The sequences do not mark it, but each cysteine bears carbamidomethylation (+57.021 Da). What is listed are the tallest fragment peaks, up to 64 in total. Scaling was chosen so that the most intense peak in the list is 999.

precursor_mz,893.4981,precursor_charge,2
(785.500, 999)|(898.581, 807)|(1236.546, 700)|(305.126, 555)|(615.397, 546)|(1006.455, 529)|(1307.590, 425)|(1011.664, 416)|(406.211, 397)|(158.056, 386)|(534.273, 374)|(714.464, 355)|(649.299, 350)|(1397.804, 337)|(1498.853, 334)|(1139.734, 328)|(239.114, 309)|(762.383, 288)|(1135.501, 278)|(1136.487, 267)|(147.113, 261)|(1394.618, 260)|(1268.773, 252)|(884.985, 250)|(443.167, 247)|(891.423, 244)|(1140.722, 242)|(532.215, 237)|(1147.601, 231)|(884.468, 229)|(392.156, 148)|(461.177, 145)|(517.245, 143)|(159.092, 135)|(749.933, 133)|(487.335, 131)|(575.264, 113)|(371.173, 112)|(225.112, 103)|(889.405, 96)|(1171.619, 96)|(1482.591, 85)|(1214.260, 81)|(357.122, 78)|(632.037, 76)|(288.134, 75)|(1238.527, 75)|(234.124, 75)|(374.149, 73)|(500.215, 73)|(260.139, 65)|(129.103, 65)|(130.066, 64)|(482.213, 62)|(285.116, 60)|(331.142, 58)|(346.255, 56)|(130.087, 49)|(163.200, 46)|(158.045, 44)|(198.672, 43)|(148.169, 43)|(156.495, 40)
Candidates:
1) WTTEEQLLAVQAIRK | confident
Molecular formula: C80H132N22O24
Intensity explained: 41%
Taxon: Homo sapiens
Measured neutral mass: 1784.982 Da
Order not fixed by the main ion series: W1-T2, A12-R14
Fragment matches:
129.103 y1-H2O
130.087 y1-NH3
147.113 y1
159.092 imm(W)
260.139 a2
288.134 b2
371.173 b3-H2O
487.335 y4
500.215 b4-H2O
615.397 y5
714.464 y6
749.933 y13²⁺
785.500 y7
884.985 prec-NH3²⁺
898.581 y8
1011.664 y9
1139.734 y10
1171.619 b10
1268.773 y11
1397.804 y12
1498.853 y13

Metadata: Taxonomy: Homo sapiens. Conditions of this sample: strain: U2OS; treatment: hydroxyurea; time: 2 h; extract: His10-SUMO-2 conjugate purification (denaturing). Digestion: trypsin. Fragmentation mode: HCD.